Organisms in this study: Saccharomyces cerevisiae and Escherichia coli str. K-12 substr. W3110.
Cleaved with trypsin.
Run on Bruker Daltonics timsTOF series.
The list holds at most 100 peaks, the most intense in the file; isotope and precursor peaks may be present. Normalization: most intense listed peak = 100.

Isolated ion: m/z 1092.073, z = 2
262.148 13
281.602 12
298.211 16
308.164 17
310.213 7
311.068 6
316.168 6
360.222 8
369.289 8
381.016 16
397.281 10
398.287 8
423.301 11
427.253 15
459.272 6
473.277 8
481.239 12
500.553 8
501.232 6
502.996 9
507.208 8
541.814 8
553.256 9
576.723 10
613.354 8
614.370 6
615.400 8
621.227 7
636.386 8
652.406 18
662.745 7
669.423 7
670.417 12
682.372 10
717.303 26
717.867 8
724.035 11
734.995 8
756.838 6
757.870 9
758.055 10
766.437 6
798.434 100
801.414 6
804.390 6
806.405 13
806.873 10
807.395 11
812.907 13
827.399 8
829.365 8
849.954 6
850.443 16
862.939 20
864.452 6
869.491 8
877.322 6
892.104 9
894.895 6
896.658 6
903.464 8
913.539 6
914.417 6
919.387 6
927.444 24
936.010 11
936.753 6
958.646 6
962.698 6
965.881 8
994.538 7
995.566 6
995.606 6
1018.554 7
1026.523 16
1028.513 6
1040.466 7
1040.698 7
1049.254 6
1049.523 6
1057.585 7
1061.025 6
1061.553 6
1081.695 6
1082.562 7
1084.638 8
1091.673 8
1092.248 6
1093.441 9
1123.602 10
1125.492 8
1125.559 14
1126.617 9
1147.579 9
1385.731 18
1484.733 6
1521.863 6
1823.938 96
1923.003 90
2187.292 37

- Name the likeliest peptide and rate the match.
  AILVESGQPVEFDEPLVVIE [confident]

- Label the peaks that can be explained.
  y(4) = 459.27 | y(6) = 669.42 | y(12) = 1385.73 | b(3) = 298.21 | b(4) = 397.28 | b(6) = 613.35 | b(8) = 798.43 | b(10) = 994.54 | b(11) = 1123.60 | b(17) = 1823.94 | b(18) = 1923.00 | internal PLV = 310.21 | internal PVEFDE = 717.30

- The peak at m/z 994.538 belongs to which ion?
  The peak at m/z 994.538 is b(10): the first 10 residues (AILVESGQPV), charge 1+.

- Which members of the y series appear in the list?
  y4, y6 and y12.

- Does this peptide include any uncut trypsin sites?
  None.